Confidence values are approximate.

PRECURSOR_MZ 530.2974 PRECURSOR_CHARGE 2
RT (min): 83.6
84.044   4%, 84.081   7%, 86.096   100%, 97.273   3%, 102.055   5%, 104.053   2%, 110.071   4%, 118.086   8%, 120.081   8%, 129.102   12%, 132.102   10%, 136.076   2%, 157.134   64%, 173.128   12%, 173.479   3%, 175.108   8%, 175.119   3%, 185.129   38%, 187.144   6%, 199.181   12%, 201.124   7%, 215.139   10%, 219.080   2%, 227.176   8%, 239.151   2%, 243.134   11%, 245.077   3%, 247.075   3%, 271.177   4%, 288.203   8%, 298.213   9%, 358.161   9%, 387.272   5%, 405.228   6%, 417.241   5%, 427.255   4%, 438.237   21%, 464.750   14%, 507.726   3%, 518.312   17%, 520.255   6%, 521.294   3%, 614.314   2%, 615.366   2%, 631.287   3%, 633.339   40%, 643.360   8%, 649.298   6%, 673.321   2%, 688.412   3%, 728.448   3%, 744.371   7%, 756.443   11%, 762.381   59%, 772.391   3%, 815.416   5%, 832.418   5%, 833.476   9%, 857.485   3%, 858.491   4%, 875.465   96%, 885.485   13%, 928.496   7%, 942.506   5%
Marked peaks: y1 132.102; y2 288.203; y3 387.272; y4 518.312; y5 633.339; y6 762.381; y7 875.465; y7^2 438.237; b2 185.129; b3 298.213; b4 427.255; b6 673.321; b7 772.391; b8 928.496; b8^2 464.750; y2-NH3 271.177; y6-H2O 744.371; a2 157.134; p-H2O^2 521.294; IL-CO internal 199.181; LE-CO internal 215.139; DM-CO internal 219.080; IL internal 227.176; LE internal 243.134; ED internal 245.077; DM internal 247.075; LED internal 358.161; imm E-H2O 84.044; imm L/I 86.096; imm E 102.055; imm M 104.053
Putative peptide: AILEDMVRL 99%
Calculated mass: 1058.5794 Da
Explained intensity: 76%
Order not fixed by the main ion series: A1-I2

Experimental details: The specimen is from Homo sapiens. Recorded for this sample: run type: fraction series; strain: SK-N-MC expressing HLA-A*02:01; material: cells; health: Ewing sarcoma; treatment: interferon gamma; dose: 100 IU/mL; time: 24 h; extract: HLA class I peptides (bb7.2 immunoprecipitation); fraction: 1. Note that the peptides were measured with no protease digestion. Tandem mass spectra were obtained on Orbitrap Fusion by means of HCD fragmentation.